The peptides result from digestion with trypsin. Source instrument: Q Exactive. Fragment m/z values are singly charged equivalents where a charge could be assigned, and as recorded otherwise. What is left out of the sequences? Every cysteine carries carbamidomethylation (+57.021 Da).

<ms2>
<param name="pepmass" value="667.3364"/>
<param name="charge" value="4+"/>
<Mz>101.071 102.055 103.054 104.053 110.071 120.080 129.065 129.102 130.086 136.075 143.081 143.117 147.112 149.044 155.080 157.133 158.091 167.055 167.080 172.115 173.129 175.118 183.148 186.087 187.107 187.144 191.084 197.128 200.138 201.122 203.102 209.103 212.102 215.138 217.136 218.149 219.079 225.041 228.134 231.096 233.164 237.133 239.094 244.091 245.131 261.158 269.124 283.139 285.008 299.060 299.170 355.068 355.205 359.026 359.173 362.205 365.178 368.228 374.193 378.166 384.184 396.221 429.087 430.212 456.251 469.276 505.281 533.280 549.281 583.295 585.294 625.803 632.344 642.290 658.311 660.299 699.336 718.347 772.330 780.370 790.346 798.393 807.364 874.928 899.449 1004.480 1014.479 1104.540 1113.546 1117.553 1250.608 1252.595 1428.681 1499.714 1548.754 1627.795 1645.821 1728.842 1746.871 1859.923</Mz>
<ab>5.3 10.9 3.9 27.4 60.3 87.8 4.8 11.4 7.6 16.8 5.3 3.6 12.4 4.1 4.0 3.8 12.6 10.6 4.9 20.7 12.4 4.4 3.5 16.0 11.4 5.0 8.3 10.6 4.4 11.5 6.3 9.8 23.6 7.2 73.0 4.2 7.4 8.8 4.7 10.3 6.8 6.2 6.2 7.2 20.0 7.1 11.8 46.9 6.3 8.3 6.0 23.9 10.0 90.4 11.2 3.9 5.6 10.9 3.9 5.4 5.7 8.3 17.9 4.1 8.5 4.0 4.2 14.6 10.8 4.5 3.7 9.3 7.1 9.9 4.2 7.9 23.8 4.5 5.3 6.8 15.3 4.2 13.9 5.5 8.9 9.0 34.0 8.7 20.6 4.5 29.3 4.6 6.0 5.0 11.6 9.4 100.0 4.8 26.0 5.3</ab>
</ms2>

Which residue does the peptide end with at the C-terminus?
Lysine (K).

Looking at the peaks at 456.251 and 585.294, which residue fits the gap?
Subtraction gives 129.043, which matches the residue mass of glutamate (E) (129.043).

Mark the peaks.
102.055 [immonium E], 104.053 [immonium M], 110.071 [immonium H], 120.080 [immonium F], 129.102 [y1-H2O], 130.086 [y1-NH3], 147.112 [y1], 158.091 [internal NA-CO], 186.087 [internal NA], 187.144 [internal LT-CO], 197.128 [internal LT-H2O], 200.138 [y2-H2O], 201.122 [y2-NH3], 203.102 [internal TE-CO], 209.103 [internal HA], 212.102 [internal PN], 215.138 [internal LT], 217.136 [a2], 218.149 [y2], 228.134 [internal LN], 231.096 [internal TE], 233.164 [internal FL-CO], 237.133 [internal HV], 244.091 [internal NE], 245.131 [b2], 261.158 [internal FL], 283.139 [internal PNA], 299.170 [internal LNA], 355.205 [y3], 359.173 [b3], 362.205 [internal FLT], 378.166 [internal TEF], 384.184 [internal TPNA], 396.221 [internal PNAI], 430.212 [b4], 456.251 [y4], 533.280 [internal PNAIH], 549.281 [y15+++], 585.294 [y5], 625.803 [y11++], 632.344 [internal PNAIHV], 642.290 [b6-H2O], 660.299 [b6], 699.336 [y6], 790.346 [b7-NH3], 798.393 [y7], 807.364 [b7], 899.449 [y8], 1004.480 [b9-NH3], 1014.479 [y9], 1113.546 [y10], 1250.608 [y11], 1548.754 [y14], 1627.795 [y15-H2O], 1645.821 [y15], 1728.842 [y16-H2O], 1746.871 [y16], 1859.923 [y17]

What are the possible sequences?
MLNATEFLTPNAIHVDTVNETHAK [99%]

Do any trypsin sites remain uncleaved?
Zero missed sites.

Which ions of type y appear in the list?
y1, y2, y3, y4, y5, y6, y7, y8, y9, y10, y11, y14, y15, y16 and y17.